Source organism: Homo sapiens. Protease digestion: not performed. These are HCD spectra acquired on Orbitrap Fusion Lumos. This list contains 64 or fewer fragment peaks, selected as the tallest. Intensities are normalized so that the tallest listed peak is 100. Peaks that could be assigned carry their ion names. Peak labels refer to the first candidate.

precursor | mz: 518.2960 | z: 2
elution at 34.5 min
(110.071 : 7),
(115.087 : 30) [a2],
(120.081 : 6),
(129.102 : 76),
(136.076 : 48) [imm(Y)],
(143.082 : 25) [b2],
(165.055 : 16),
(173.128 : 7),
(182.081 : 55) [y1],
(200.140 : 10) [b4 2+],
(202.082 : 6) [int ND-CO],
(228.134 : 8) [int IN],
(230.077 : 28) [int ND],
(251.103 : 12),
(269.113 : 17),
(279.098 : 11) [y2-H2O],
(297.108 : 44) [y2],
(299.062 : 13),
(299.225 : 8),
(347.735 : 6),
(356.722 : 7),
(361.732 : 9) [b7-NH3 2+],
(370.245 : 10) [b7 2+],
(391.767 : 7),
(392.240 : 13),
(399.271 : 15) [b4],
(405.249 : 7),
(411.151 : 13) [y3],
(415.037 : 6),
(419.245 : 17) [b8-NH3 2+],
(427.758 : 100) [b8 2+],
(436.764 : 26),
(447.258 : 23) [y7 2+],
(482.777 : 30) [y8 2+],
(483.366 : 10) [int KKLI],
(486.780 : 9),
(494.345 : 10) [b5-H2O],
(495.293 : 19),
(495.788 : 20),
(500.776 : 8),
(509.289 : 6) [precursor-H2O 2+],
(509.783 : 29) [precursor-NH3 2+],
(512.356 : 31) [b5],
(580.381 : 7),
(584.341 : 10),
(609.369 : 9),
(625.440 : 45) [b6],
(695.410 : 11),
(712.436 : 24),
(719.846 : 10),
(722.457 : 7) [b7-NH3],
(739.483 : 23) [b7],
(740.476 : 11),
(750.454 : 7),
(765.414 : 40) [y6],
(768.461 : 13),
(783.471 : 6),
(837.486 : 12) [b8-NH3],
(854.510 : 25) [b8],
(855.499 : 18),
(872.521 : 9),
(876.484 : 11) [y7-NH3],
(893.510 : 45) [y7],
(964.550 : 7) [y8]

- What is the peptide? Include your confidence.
  AAKKLINDY
Probability correct: 0.99
Alternative assignments: -

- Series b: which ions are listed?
  b2, b4, b5, b6, b7 and b8.

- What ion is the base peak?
  The peak at m/z 427.758 is b8 2+: the first 8 residues (AAKKLIND), charge 2+.